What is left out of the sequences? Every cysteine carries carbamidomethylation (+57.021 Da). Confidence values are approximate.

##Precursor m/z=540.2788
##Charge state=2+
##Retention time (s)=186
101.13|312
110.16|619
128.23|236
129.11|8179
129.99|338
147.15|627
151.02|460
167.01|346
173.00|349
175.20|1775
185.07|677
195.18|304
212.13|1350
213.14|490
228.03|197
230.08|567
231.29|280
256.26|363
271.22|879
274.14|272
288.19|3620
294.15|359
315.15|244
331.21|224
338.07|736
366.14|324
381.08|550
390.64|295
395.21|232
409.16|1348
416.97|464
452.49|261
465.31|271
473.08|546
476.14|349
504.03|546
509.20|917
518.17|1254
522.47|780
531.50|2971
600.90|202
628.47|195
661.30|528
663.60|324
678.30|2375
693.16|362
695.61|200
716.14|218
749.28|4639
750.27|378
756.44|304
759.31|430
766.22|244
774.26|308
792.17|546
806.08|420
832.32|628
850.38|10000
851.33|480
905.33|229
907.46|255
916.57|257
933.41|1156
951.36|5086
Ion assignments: 101.13 a1; 175.20 y1; 212.13 b2-H2O; 230.08 b2; 271.22 y2-NH3; 288.19 y2; 331.21 b3; 476.14 y8++; 518.17 y4; 531.50 precursor-H2O++; 661.30 y5-NH3; 678.30 y5; 749.28 y6; 750.27 y6 isotope; 774.26 b7-H2O; 832.32 y7-H2O; 850.38 y7; 851.33 y7 isotope; 905.33 b8; 933.41 y8-H2O; 951.36 y8
First choice: KTTACTELR - 99%
Error: -1.0 ppm; Intensity explained: 60%; Cleavages seen: 7 of 8; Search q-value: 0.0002

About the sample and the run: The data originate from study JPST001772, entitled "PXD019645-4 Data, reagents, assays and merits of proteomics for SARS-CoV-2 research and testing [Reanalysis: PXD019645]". Cell lysates digested, fractionated, analysed by LC-MS/MS on an Orbitrap Fusion Lumos. Proteins were subjected to digestion with trypsin. Measurements were performed with Orbitrap Fusion Lumos as the instrument. Fragments were measured at unit resolution, so match them within 0.5 m/z.